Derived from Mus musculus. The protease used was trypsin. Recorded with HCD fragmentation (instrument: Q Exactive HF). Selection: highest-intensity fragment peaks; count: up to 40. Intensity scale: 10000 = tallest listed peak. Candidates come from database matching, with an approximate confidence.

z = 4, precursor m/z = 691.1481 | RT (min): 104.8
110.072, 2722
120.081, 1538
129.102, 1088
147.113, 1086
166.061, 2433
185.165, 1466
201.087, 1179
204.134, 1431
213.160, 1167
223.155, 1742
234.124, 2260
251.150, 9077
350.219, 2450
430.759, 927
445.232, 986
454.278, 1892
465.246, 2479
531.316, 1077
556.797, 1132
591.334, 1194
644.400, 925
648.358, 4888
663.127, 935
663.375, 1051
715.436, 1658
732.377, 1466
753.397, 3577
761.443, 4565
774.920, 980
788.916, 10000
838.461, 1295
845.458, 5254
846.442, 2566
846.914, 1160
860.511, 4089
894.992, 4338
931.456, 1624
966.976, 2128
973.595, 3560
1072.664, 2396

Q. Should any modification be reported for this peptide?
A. Negative.

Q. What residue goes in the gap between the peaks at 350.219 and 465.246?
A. The match is aspartate (D): gap 115.027, residue mass 115.027.

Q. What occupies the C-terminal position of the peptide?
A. Lysine, symbol K.

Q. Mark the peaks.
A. y1 +K = 147.113, y2 +G = 204.134, y4 +HL = 454.278, y5 +H = 591.334, y6 +G = 648.358, y7 +L = 761.443, y8 +V = 860.511, y8²⁺ = 430.759, y9 +I = 973.595, y10 +V = 1072.664, b2 +LH = 251.150, b3 +V = 350.219, b4 +D = 465.246, b13²⁺ = 753.397, b14²⁺ +A = 788.916, b15²⁺ +I = 845.458, b16²⁺ +V = 894.992, y1-H2O = 129.102, a2 = 223.155, int IV-CO = 185.165, int IV = 213.160, int LGHH = 445.232, Imm-H = 110.072, Imm-F = 120.081

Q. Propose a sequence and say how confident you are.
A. LHVDPENFRLLGNAIVIVLGHHLGK
P(correct): 99%

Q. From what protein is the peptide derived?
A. Hemoglobin subunit beta-2 (Hbb-b2, P02089), residues 97 to 121 (shared; other genes: 1).

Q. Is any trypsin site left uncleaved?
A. 1 missed: after R9.

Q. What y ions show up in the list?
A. y1, y2, y4, y5, y6, y7, y8, y9 and y10.

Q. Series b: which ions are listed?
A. b2, b3, b4, b13, b14, b15 and b16.